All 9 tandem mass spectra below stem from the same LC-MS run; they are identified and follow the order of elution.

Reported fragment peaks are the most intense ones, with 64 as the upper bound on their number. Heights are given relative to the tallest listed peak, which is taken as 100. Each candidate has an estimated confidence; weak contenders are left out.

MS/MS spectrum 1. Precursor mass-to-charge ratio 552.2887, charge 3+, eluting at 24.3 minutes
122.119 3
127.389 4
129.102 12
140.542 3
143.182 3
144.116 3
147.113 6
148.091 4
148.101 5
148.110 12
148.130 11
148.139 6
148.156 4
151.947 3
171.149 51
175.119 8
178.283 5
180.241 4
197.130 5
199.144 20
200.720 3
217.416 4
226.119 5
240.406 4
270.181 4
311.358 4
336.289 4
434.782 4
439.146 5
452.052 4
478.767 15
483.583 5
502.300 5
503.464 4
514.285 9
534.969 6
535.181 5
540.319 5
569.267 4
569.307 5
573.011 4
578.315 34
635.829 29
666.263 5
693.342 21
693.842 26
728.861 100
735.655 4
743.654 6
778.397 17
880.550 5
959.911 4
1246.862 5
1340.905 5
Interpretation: VVADDQAPAEQSLRR (99%)
Mods: none; Chemical formula: C68H115N23O25; Share of listed intensity explained: 63%; Source protein: D-serine/D-alanine/glycine transporter (cycA, P0AAE1); Residues: 7-21
Fragment matches: 171.149 (a2); 175.119 (y1); 199.144 (b2); 270.181 (b3); 478.767 (y8^2); 514.285 (y9^2); 569.307 (y10-H2O^2); 578.315 (y10^2); 635.829 (y11^2); 693.342 (y12^2); 693.842 (y12^2 isotope); 728.861 (y13^2); 778.397 (y14^2)

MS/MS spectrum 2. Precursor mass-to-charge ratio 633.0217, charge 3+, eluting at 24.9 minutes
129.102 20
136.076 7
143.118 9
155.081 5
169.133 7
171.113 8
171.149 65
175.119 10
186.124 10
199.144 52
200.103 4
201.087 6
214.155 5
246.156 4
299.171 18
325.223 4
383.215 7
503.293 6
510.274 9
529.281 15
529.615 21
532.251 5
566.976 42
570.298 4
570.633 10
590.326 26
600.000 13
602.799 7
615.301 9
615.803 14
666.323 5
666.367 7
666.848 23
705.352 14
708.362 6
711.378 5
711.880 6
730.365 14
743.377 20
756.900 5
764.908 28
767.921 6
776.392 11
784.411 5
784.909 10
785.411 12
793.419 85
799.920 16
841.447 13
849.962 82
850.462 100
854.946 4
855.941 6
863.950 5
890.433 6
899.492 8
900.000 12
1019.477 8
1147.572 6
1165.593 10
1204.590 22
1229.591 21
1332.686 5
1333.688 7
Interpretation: VVIGPVKGKENADSTLNR (99%)
Mods: none; Chemical formula: C81H141N25O27; Share of listed intensity explained: 74%; Source protein: Cell division protein FtsN (ftsN, P29131); Residues: 286-303
Fragment matches: 143.118 (internal-IG-CO); 155.081 (internal-GP); 171.113 (internal-IG); 171.149 (a2); 175.119 (y1); 186.124 (internal-KG); 199.144 (b2); 325.223 (internal-PVK); 503.293 (y4); 529.281 (y15^3); 529.615 (y15^3 isotope); 566.976 (y16^3); 590.326 (y5); 600.000 (y17^3); 602.799 (y11^2); 666.848 (y12^2); 705.352 (y6); 764.908 (y14^2); 776.392 (y7); 784.411 (y15-H2O^2); 784.909 (y15-NH3^2); 785.411 (y15-NH3^2 isotope); 793.419 (y15^2); 841.447 (y16-NH3^2); 849.962 (y16^2); 850.462 (y16^2 isotope); 890.433 (y8); 899.492 (y17^2); 900.000 (y17^2 isotope); 1019.477 (y9); 1147.572 (y10); 1204.590 (y11); 1332.686 (y12); 1333.688 (y12 isotope)

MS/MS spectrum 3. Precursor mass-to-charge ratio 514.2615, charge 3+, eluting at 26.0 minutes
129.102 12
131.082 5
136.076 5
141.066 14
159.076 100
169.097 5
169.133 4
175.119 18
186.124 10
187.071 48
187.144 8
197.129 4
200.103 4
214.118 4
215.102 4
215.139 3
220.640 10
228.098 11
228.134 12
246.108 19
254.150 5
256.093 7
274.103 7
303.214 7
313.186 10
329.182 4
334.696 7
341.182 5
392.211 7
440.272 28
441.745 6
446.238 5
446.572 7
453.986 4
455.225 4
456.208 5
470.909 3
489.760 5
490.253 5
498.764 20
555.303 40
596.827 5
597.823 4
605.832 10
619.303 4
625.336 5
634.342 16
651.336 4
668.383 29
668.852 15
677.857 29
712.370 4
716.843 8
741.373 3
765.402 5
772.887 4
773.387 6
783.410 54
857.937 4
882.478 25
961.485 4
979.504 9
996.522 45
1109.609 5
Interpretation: DASGTINVDIDHKR (99%)
Mods: none; Chemical formula: C63H105N21O24; Share of listed intensity explained: 80%; Source protein: Protein YgiW (ygiW, P0ADU6); Residues: 80-93
Fragment matches: 159.076 (a2); 175.119 (y1); 186.124 (internal-NV-CO); 187.071 (b2); 187.144 (internal-TI-CO); 197.129 (internal-TI-H2O); 214.118 (internal-NV); 215.102 (internal-VD); 215.139 (internal-TI); 220.640 (y3^2); 228.134 (internal-IN); 246.108 (a3); 256.093 (b3-H2O); 274.103 (b3); 303.214 (y2); 329.182 (internal-TIN); 334.696 (y5^2); 392.211 (y6^2); 440.272 (y3); 441.745 (y7^2); 489.760 (y8-H2O^2); 490.253 (y8-NH3^2); 498.764 (y8^2); 555.303 (y4); 596.827 (y10-H2O^2); 605.832 (y10^2); 625.336 (y11-H2O^2); 634.342 (y11^2); 668.383 (y5); 668.852 (y12-H2O^2); 677.857 (y12^2); 765.402 (y6-H2O); 783.410 (y6); 882.478 (y7); 979.504 (y8-NH3); 996.522 (y8); 1109.609 (y9)

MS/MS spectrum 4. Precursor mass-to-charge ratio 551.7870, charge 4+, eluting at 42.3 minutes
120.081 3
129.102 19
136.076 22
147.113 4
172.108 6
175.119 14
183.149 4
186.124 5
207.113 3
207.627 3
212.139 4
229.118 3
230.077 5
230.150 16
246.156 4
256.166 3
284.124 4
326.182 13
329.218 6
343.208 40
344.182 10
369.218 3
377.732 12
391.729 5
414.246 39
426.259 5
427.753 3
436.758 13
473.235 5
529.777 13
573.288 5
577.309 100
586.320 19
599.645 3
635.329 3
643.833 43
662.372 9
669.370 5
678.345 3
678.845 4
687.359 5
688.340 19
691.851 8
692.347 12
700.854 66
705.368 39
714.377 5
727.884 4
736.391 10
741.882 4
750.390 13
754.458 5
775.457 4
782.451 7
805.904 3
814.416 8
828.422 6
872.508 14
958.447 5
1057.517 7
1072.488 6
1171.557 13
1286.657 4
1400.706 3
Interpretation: TKVEDTRDLLDNVQYAPAR (99%)
Mods: none; Chemical formula: C94H154N28O33; Share of listed intensity explained: 72%; Source protein: DNA polymerase III subunit tau (dnaX, P06710); Residues: 99-117
Fragment matches: 136.076 (Y immonium); 172.108 (y3^2); 175.119 (y1); 207.627 (y4^2); 212.139 (b2-H2O); 229.118 (internal-VE); 230.077 (internal-DN); 230.150 (b2); 246.156 (y2); 326.182 (y3-NH3); 329.218 (b3); 343.208 (y3); 414.246 (y4); 473.235 (b8^2); 529.777 (b9^2); 573.288 (b5); 577.309 (y5); 586.320 (b10^2); 643.833 (b11^2); 678.845 (y12-H2O^2); 688.340 (y6-NH3); 691.851 (b12-H2O^2); 692.347 (b12-NH3^2); 700.854 (b12^2); 705.368 (y6); 741.882 (b13-NH3^2); 750.390 (b13^2); 805.904 (b14-NH3^2); 814.416 (b14^2); 1286.657 (b11); 1400.706 (b12)

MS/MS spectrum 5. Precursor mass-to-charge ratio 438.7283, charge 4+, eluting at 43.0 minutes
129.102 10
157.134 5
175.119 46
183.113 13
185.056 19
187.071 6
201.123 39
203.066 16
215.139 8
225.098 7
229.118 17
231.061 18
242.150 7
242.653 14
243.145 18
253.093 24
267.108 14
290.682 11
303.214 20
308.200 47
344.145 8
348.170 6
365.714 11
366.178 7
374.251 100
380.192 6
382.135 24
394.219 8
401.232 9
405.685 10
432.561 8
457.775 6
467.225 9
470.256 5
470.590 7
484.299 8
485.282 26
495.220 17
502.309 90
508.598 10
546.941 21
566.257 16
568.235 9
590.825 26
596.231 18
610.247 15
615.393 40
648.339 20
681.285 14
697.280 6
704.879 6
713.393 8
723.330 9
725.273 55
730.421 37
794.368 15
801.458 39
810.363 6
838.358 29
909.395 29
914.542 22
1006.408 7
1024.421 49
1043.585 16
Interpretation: IDDIDHEIADLQAKR (99%)
Mods: none; Chemical formula: C74H122N22O27; Share of listed intensity explained: 72%; Source protein: Proline/betaine transporter (proP, P0C0L8); Residues: 474-488
Fragment matches: 175.119 (y1); 187.071 (internal-AD); 201.123 (a2); 203.066 (internal-DD-CO); 225.098 (internal-DH-CO); 229.118 (b2); 231.061 (internal-DD); 242.150 (internal-LQ); 243.145 (y4-NH3^2); 253.093 (internal-DH); 267.108 (internal-HE); 303.214 (y2); 308.200 (y5^2); 344.145 (b3); 365.714 (y6^2); 366.178 (internal-IDH); 374.251 (y3); 380.192 (internal-HEI); 382.135 (internal-DHE); 394.219 (y10^3); 401.232 (y7^2); 432.561 (y11^3); 457.775 (y8^2); 470.256 (y12^3); 470.590 (y12^3 isotope); 484.299 (y4-H2O); 485.282 (y4-NH3); 495.220 (internal-IDHE); 502.309 (y4); 508.598 (y13^3); 546.941 (y14^3); 590.825 (y10^2); 615.393 (y5); 648.339 (y11^2); 704.879 (y12^2); 713.393 (y6-NH3); 730.421 (y6); 801.458 (y7); 810.363 (a7); 838.358 (b7); 914.542 (y8); 1043.585 (y9)

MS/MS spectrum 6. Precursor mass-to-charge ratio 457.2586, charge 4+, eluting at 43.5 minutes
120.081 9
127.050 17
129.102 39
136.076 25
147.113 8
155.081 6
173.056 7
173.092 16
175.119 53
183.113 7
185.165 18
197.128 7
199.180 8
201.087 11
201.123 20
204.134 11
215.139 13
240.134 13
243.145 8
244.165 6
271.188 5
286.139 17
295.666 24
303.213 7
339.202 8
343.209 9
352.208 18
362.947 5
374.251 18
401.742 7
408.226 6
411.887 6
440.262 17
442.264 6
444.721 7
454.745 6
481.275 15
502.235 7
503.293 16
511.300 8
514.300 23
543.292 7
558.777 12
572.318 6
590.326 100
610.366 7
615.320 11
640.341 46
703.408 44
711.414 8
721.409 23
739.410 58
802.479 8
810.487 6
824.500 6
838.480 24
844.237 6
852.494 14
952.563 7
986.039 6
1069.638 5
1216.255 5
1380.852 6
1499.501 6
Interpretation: GDLVSRPIGEVLSEAKR (99%)
Mods: none; Chemical formula: C78H136N24O26; Share of listed intensity explained: 53%; Source protein: Ribosomal protein uS12 methylthiotransferase RimO (rimO, P0AEI5); Residues: 164-180
Fragment matches: 173.056 (b2); 173.092 (internal-EA-CO); 175.119 (y1); 183.113 (internal-LS-H2O); 201.087 (internal-EA); 201.123 (internal-LS); 243.145 (y4-H2O^2); 286.139 (b3); 295.666 (y5^2); 303.213 (y2); 343.209 (internal-VSR); 352.208 (y6^2); 374.251 (y3); 401.742 (y7^2); 440.262 (internal-VSRP); 481.275 (y13^3); 503.293 (y4); 514.300 (y14^3); 572.318 (y5-H2O); 590.326 (y5); 703.408 (y6); 721.409 (y13^2); 802.479 (y7); 810.487 (a8); 838.480 (b8)

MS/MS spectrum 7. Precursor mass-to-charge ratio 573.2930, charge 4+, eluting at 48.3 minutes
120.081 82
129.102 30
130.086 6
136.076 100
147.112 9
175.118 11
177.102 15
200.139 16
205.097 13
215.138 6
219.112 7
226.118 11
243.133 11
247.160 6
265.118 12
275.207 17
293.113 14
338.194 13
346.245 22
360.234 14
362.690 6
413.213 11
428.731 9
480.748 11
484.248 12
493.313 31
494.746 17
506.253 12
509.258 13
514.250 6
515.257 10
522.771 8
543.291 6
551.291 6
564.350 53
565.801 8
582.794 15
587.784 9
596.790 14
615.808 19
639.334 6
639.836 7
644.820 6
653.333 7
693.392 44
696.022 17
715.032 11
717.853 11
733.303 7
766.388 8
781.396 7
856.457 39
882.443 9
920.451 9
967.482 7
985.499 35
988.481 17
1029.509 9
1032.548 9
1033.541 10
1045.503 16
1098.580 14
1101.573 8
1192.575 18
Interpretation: FGPQIRNDTYLEYEAFAKK (99%)
Mods: none; Chemical formula: C106H156N26O31; Share of listed intensity explained: 75%; Source protein: Nucleoside-specific channel-forming protein Tsx (tsx, P0A928); Residues: 49-67
Fragment matches: 120.081 (F immonium); 129.102 (y1-H2O); 130.086 (y1-NH3); 136.076 (Y immonium); 147.112 (y1); 177.102 (a2); 200.139 (internal-AK); 205.097 (b2); 215.138 (internal-LE-CO); 219.112 (internal-AF); 226.118 (internal-PQ); 243.133 (internal-LE); 247.160 (y4^2); 265.118 (internal-TY); 275.207 (y2); 293.113 (internal-EY); 338.194 (y6-H2O^2); 346.245 (y3); 428.731 (y7^2); 484.248 (y8-H2O^2); 493.313 (y4); 506.253 (b9-H2O^2); 515.257 (b9^2); 543.291 (b5); 564.350 (y5); 587.784 (b10-H2O^2); 596.790 (b10^2); 644.820 (b11-NH3^2); 653.333 (b11^2); 693.392 (y6); 696.022 (y17^3); 715.032 (y18^3); 717.853 (b12^2); 856.457 (y7); 967.482 (y8-H2O); 985.499 (y8); 1029.509 (b9); 1098.580 (y9); 1192.575 (b10)

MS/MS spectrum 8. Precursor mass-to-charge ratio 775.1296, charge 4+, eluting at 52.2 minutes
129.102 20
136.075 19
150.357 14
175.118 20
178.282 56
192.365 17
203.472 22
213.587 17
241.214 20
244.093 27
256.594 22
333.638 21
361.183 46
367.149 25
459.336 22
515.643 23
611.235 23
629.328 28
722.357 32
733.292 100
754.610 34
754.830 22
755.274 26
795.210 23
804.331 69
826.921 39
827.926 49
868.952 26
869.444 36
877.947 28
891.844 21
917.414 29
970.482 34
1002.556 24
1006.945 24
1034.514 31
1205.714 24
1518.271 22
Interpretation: KNQLEVMREQDAPITADQLLAPC[Carbamidomethyl]DGER (90%)
Mods: carbamidomethylation on C23; Chemical formula: C128H213N39O46S2; Share of listed intensity explained: 35%; Source protein: Malate synthase A (aceB, P08997); Residues: 387-413
Fragment matches: 175.118 (y1); 361.183 (y3); 367.149 (y6^2); 733.292 (y6); 804.331 (y7); 826.921 (b14^2); 917.414 (y8); 970.482 (b17^2); 1034.514 (b18^2)

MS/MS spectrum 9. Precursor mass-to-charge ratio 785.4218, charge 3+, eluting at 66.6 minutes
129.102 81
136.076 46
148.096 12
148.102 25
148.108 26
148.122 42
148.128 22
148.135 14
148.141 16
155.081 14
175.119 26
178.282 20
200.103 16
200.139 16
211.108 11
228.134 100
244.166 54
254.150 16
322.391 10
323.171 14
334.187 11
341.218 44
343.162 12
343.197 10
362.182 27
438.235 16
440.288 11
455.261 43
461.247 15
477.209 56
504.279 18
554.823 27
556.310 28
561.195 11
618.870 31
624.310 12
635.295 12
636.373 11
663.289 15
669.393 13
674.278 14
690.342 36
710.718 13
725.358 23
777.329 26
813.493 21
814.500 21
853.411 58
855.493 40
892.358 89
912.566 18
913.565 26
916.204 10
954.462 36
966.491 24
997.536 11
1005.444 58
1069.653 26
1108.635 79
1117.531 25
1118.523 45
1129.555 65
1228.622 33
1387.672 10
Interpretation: [Gln->pyro-Glu]-QIHDWNDLIKPGVSVITPNPK (99%)
Mods: cyclisation to pyroglutamate on the N-terminus; Chemical formula: C108H168N28O31; Share of listed intensity explained: 52%; Source protein: Sulfate-binding protein (sbp, P0AG78); Residues: 127-147
Fragment matches: 129.102 (y1-H2O); 155.081 (internal-PG); 228.134 (y4^2); 244.166 (y2); 254.150 (internal-PGV); 334.187 (a3); 343.162 (internal-NDL); 343.197 (internal-GVSV); 362.182 (b3); 438.235 (y4-NH3); 455.261 (y4); 477.209 (b4); 554.823 (y11^2); 556.310 (y5); 618.870 (y12^2); 635.295 (a5); 663.289 (b5); 669.393 (y6); 710.718 (y19^3); 777.329 (b6); 855.493 (y8); 892.358 (b7); 1005.444 (b8); 1108.635 (y11); 1118.523 (b9); 1228.622 (b10-H2O)

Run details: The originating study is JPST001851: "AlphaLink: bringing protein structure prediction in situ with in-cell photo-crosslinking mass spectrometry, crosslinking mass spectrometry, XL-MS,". The sample was taken from Escherichia coli. Sample conditions: run type: fraction series; strain: K12; material: cells; treatment: photo-leucine labelling and in-cell UV crosslinking; dose: 0.75 mM photo-leucine; time: 22 h growth; medium: M9 minimal medium with 0.2% glucose; extract: membrane fraction, crosslinked peptides enriched by SCX and SEC; fraction: SCX20_SEC10. Digest: trypsin. The instrument was Orbitrap Fusion Lumos.